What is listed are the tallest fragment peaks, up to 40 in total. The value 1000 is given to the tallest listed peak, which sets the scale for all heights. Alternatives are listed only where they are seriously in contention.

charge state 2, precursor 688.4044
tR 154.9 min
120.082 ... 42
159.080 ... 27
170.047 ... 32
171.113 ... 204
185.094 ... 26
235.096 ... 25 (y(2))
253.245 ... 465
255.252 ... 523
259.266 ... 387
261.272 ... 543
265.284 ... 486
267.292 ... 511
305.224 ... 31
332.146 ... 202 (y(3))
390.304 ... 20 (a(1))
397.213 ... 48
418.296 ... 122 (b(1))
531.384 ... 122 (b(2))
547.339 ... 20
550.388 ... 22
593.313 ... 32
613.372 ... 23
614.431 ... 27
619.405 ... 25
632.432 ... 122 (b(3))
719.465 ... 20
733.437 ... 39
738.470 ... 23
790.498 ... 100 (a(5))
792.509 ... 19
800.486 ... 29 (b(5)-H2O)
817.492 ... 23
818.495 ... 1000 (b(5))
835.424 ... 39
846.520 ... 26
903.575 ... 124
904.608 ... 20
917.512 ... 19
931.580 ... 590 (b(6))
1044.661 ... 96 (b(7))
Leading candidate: (tmtpro)-LLTGELLPTD
How sure: 99%
Mods: a TMTpro tag on the N-terminus; Neutral mass: 1374.794 Da; Termini: one end was not made by the enzyme; Order not shown by the fragments: G4-E5, T9-D10

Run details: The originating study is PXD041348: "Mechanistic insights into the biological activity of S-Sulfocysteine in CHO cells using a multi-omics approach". The sample comes from Cricetulus griseus. Sample details: run type: fraction series; strain: CHO-K1 GS; material: cells; extract: tryptic peptides, high pH reversed-phase fraction; fraction: fraction 2. The protein sample was treated with trypsin for digestion. The measurements were made on timsTOF Pro.